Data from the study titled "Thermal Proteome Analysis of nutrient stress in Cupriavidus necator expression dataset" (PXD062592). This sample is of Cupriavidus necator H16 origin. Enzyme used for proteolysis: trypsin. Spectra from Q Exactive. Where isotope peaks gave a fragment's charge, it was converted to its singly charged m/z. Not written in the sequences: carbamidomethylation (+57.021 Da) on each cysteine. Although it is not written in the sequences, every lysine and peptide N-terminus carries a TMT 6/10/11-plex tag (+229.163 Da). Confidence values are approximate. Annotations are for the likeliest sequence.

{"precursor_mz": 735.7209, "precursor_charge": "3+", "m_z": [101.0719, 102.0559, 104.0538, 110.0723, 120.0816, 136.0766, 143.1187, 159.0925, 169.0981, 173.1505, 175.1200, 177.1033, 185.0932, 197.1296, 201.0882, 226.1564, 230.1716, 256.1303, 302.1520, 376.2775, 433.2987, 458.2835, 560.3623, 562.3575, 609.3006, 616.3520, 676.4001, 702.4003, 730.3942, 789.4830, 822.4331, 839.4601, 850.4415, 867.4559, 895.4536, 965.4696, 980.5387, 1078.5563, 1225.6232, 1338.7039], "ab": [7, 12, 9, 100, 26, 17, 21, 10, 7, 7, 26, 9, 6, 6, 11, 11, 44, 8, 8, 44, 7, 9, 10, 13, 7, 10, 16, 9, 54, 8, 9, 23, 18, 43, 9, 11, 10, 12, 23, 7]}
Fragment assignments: 101.0719 imm. Q; 102.0559 imm. E; 110.0723 imm. H; 120.0816 imm. F; 175.1200 y1; 230.1716 tag ion; 458.2835 b2; 609.3006 y5; 616.3520 b4; 702.4003 a5; 730.3942 b5; 839.4601 a6; 850.4415 y7; 867.4559 b6; 965.4696 y8; 980.5387 b7; 1078.5563 y9; 1225.6232 y10; 1338.7039 y11
Likeliest peptide: LDASNHLFLDQLTFGER
ID confidence: almost certain, 99%
Other possibilities: none in contention
Error: -0.9 ppm
Bonds covered: 10 of 16
Measured neutral mass: 2204.141 Da